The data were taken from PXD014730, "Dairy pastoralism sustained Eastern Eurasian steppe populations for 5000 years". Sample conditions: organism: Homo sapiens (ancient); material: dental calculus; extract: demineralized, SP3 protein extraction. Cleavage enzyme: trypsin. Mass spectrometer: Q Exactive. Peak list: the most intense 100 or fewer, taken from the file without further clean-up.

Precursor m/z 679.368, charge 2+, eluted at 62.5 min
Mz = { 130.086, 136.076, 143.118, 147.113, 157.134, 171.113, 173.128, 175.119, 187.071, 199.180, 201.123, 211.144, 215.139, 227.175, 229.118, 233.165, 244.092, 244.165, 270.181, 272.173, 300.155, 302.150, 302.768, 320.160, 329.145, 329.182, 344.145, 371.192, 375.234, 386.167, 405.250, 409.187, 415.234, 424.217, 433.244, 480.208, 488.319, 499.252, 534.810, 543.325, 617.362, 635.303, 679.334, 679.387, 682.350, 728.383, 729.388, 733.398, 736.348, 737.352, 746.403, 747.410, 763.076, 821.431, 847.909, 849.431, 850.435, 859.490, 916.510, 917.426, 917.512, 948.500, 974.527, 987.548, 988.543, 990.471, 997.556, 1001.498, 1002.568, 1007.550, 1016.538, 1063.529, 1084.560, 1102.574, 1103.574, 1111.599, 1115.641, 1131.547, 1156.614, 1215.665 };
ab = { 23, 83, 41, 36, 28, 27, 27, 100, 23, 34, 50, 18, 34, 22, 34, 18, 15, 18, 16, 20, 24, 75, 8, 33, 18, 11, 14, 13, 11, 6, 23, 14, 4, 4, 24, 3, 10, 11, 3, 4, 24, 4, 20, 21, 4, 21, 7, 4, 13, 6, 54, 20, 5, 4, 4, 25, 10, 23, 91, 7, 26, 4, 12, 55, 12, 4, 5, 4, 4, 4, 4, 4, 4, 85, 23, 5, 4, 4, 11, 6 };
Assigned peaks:
175.119: y1
375.234: y3
488.319: y4
617.362: y5
746.403: y6
859.490: y7
916.510: y8
987.548: y9
1102.574: y10
1215.665: y11
371.192: b4
499.252: b6
1084.560: b11
424.217: b5-H2O
244.092: internal-DAG
300.155: internal-AID
747.410: y6 isotope
917.512: y8 isotope
988.543: y9 isotope
1103.574: y10 isotope
Assignment: AAIDAGIEEITVR
Confidence in the match: near certain
Modifications: none
Formula: C58H100N16O21
Intensity explained: 38%
Cleavages seen: 11 of 12
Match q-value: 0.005
Order taken from the database: none